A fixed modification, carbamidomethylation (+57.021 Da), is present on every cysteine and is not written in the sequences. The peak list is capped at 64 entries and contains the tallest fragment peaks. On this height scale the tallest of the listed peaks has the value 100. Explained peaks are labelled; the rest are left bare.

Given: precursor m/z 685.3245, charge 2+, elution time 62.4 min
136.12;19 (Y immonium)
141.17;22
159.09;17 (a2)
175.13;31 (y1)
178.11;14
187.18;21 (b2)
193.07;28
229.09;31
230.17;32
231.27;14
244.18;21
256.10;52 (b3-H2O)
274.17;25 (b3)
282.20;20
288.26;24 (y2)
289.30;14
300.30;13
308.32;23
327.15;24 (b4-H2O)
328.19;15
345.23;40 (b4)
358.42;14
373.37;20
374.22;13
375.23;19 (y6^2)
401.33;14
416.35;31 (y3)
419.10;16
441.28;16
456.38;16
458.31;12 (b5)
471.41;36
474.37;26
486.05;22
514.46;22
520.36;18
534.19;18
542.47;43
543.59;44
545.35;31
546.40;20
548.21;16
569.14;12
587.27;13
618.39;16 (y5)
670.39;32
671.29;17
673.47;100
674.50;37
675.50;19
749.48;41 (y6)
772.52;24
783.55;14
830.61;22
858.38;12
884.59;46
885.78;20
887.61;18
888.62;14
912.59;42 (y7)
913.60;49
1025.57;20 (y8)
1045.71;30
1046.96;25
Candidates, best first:
- ADSALYMSDQLR (firm)
PTMs: none | Precursor error: +0.1 ppm | Intensity explained: 27% | Bond coverage: 9 of 11 | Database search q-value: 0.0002 | Protein: Uncharacterized protein (DR_1422, Q9RUG4) | Position in protein: 120-131 | Protein's organism: Deinococcus radiodurans | Order taken from the database: A1-D2, S8-D9

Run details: Digest: trypsin. Peptides were fragmented with HCD. Expect fragment mass errors of up to 0.5 m/z.